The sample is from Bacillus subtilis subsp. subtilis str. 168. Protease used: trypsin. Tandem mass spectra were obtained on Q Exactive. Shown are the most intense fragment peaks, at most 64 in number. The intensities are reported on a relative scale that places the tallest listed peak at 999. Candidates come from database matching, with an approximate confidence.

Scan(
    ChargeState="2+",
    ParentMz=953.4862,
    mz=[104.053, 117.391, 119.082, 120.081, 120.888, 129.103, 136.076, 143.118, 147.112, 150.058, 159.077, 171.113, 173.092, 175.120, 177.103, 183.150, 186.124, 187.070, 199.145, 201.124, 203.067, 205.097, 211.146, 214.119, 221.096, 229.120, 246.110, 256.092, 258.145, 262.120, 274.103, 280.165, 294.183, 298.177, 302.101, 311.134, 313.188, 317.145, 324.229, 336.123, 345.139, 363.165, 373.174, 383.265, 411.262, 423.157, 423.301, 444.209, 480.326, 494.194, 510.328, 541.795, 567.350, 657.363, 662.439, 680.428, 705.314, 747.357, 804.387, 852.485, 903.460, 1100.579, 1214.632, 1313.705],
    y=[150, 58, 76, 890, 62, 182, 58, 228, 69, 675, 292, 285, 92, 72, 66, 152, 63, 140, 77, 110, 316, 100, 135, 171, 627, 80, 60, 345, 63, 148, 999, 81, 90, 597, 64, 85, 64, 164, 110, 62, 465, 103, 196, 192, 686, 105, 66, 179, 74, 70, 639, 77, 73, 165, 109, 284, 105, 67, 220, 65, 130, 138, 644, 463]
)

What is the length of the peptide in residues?
It has 19 residues.

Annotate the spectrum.
ion	m/z
imm(M)	104.05
imm(F)	120.08
GL-CO internal	143.12
y1	150.06
AS internal	159.08
GL internal	171.11
PL-CO internal	183.15
NV-CO internal	186.12
DA internal	187.07
VV internal	199.15
SD internal	203.07
PL internal	211.15
NV internal	214.12
y2	221.10
GDT-H2O internal	256.09
VAS internal	258.15
FN internal	262.12
GDT internal	274.10
b3-H2O	280.17
b3	298.18
NVV internal	313.19
PLL internal	324.23
y3	336.12
ASDA internal	345.14
TFN internal	363.17
VASD internal	373.17
a4	383.27
b4	411.26
y4	423.16
y5	494.19
b5	510.33
b6	567.35
b7	680.43
b9	852.49
b11	1100.58
b12	1214.63
b13	1313.71

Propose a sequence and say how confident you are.
SPLLVGLGDTFNVVASDAM
Match confidence: 99%

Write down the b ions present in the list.
b3, b4, b5, b6, b7, b9, b11, b12 and b13.

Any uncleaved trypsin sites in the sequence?
No site was missed.

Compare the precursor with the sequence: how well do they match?
+1.3 ppm, based on a calculated m/z of 953.4850.